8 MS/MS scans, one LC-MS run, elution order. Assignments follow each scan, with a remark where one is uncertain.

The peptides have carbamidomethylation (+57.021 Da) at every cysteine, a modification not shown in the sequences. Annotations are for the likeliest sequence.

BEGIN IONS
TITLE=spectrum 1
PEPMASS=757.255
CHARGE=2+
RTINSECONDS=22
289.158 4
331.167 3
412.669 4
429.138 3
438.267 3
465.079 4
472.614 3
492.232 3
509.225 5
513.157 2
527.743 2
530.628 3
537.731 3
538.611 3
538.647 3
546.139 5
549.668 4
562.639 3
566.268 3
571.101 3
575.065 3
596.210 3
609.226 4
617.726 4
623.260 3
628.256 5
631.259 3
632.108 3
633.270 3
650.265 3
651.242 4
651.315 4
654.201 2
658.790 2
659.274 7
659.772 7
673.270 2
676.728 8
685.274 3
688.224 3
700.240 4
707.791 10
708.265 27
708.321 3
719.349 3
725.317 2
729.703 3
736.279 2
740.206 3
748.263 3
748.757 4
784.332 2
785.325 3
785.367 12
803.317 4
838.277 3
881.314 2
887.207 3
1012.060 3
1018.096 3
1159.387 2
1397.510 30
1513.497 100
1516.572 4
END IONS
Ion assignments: p+ = 1513.497 | p-H3PO4++ = 708.265 | b3+ = 331.167 | y3+ = 429.138
Leading candidate: KSDGACDS[Phospho]PSS[Phospho]DK
Probability: 30%
Could also be: KS[Phospho]DGACDSPSS[Phospho]DK (confidence 10%); KSDGACDSPS[Phospho]S[Phospho]DK (confidence 10%); KSDGACDS[Phospho]PS[Phospho]SDK (confidence 5%); another sequence or form (confidence 45%)

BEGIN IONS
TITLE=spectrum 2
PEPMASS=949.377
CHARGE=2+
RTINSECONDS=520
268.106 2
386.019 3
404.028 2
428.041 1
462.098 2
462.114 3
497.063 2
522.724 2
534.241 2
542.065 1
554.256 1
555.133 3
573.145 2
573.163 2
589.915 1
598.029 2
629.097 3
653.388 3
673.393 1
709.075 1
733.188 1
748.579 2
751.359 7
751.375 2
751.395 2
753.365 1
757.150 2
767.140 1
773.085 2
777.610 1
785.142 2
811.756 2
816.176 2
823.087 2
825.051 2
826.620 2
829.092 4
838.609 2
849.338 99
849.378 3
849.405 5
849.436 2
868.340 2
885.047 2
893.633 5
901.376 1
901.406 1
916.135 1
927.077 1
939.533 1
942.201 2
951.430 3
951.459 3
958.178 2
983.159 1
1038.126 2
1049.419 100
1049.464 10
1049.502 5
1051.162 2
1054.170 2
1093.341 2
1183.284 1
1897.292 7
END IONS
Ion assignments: none
Leading candidate: no peptide assigned

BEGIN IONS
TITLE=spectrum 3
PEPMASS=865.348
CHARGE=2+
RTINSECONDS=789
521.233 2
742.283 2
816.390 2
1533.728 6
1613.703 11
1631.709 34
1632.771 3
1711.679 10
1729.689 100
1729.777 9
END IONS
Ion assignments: p+ = 1729.689 | y11-NH3++ = 742.283
Leading candidate: GTAQY[Phospho]SSQKS[Phospho]VEER
Probability: 10%
Could also be: GTAQY[Phospho]SS[Phospho]QKSVEER (confidence 10%); GTAQY[Phospho]S[Phospho]SQKSVEER (confidence 10%); GTAQYSS[Phospho]QKS[Phospho]VEER (confidence 5%); another sequence or form (confidence 65%)

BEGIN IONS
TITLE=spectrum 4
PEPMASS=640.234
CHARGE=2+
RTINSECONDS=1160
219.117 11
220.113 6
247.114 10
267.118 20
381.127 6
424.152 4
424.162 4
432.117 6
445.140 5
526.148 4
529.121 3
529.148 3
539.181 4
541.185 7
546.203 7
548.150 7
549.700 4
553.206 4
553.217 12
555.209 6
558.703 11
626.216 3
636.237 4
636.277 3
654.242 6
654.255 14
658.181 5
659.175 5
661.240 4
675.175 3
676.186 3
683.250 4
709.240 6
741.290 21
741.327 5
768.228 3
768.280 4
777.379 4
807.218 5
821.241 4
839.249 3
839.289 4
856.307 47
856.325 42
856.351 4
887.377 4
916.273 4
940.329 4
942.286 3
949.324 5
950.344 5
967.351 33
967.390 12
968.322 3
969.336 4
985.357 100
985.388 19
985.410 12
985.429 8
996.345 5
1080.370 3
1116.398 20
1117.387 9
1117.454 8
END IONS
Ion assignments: y7+ = 985.357 | y6+ = 856.307 | y7-H2O+ = 967.351 | y5+ = 741.290 | a2+ = 267.118 | y8+ = 1116.398 | y4+ = 654.255 | y8++ = 558.703 | internal STY[Phospho] = 432.117 | b4+ = 539.181 | y8-H2O++ = 549.700 | b3+ = 424.152 | y3+ = 553.206 | y4-H2O+ = 636.237 | y6-NH3+ = 839.289 | y7-NH3+ = 968.322 | b5+ = 626.216
Leading candidate: YMEDSTY[Phospho]YK
Probability: 70%
Could also be: YMEDSTYY[Phospho]K (confidence 30%)

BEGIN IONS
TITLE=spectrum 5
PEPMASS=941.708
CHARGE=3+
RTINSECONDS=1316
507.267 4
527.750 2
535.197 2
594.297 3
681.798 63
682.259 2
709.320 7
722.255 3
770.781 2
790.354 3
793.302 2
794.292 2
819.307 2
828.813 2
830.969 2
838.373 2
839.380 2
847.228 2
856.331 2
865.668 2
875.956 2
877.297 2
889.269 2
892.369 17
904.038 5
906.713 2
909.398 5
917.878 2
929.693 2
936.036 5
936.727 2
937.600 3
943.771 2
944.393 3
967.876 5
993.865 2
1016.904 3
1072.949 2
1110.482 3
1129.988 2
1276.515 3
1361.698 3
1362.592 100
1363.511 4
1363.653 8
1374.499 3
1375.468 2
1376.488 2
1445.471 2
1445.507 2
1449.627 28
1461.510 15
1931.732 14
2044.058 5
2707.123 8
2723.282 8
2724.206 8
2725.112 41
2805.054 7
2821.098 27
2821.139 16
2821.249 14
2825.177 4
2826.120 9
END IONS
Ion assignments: y12+ = 1362.592 | y12++ = 681.798 | y13+ = 1449.627 | b10+ = 892.369 | b15+ = 1461.510 | y17+ = 1931.732 | y6+ = 709.320 | p-NH3+++ = 936.036 | b15-H3PO4+ = 1363.511 | y4+ = 507.267 | y5+ = 594.297 | b14-H3PO4+ = 1276.515 | b9+ = 793.302 | y7+ = 838.373 | b6+ = 535.197
Leading candidate: GTSDSSSGNVS[Phospho]EGESPPDSQEDSFQGR
Probability: 90%

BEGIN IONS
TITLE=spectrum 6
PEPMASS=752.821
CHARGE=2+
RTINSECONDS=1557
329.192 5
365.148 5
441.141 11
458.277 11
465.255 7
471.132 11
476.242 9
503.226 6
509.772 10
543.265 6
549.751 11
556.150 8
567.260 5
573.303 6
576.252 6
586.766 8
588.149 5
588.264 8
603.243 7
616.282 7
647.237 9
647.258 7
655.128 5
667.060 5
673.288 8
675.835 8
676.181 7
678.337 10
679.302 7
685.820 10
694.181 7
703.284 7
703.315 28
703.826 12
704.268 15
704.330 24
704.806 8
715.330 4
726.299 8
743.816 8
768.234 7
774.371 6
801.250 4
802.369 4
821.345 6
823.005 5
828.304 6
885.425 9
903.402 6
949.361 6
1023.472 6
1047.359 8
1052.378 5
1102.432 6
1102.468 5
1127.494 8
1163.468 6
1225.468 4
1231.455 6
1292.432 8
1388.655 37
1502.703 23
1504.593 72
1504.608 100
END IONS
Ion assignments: p-H3PO4++ = 703.826 | b4-H2O+ = 471.132 | y4+ = 458.277 | p-H2O++ = 743.816 | b9+ = 1047.359 | y10-H3PO4++ = 543.265 | y7+ = 774.371 | b11+ = 1231.455 | y5+ = 573.303 | y8+ = 903.402
Leading candidate: FSSS[Phospho]IENSDSPVR
Probability: 65%
Could also be: FS[Phospho]SSIENSDSPVR (confidence 10%); FSS[Phospho]SIENSDSPVR (confidence 10%)

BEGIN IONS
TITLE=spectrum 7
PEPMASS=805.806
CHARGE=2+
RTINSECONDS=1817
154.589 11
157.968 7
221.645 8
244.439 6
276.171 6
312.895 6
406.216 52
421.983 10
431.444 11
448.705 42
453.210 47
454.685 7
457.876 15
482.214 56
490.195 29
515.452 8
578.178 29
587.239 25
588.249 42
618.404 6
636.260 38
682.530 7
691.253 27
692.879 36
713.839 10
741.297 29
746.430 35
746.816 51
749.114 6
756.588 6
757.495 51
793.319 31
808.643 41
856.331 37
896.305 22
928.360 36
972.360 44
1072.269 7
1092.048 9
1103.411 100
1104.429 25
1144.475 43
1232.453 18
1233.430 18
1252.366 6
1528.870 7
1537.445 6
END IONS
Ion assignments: y9+ = 1103.411 | y8+ = 972.360 | b5-H2O+ = 490.195 | y10+ = 1232.453 | b11+ = 1252.366
Leading candidate: GSSFEMTDDDS[Phospho]AIR
Probability: 60%
Could also be: GSSFEMT[Phospho]DDDSAIR (confidence 30%)

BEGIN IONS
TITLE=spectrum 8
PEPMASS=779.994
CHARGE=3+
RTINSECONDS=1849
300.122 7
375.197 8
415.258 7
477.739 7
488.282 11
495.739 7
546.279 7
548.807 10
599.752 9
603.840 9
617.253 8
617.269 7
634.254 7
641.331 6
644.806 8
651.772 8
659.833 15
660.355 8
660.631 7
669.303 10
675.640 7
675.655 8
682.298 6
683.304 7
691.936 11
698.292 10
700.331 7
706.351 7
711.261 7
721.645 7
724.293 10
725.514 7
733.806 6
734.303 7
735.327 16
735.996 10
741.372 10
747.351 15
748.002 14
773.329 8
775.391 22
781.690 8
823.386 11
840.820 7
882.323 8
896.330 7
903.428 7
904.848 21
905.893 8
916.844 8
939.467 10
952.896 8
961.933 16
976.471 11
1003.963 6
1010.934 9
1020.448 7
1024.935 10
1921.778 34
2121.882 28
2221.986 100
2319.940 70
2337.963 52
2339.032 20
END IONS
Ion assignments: p+ = 2337.963 | y16+ = 1921.778 | y18+ = 2121.882 | y7+ = 775.391 | y15++ = 904.848 | y17-H3PO4++ = 961.933 | b8-H3PO4+ = 823.386 | y4+ = 488.282 | y17++ = 1010.934 | y6+ = 660.355 | y16-NH3++ = 952.896 | y3+ = 375.197 | b16-H2O++ = 916.844 | b12-H3PO4++ = 651.772 | b3-H2O+ = 300.122 | y15-NH3++ = 896.330 | b11++ = 617.269
Leading candidate: DTTVISHS[Phospho]PNTS[Phospho]YDTALEAR
Probability: 30%
Could also be: DTTVIS[Phospho]HSPNTS[Phospho]YDTALEAR (confidence 15%); DTTVISHS[Phospho]PNT[Phospho]SYDTALEAR (confidence 15%); DTTVISHSPNT[Phospho]SY[Phospho]DTALEAR (confidence 10%); another sequence or form (confidence 30%)

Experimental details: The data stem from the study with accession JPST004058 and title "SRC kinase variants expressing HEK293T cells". The material is from Homo sapiens. The digestion used trypsin.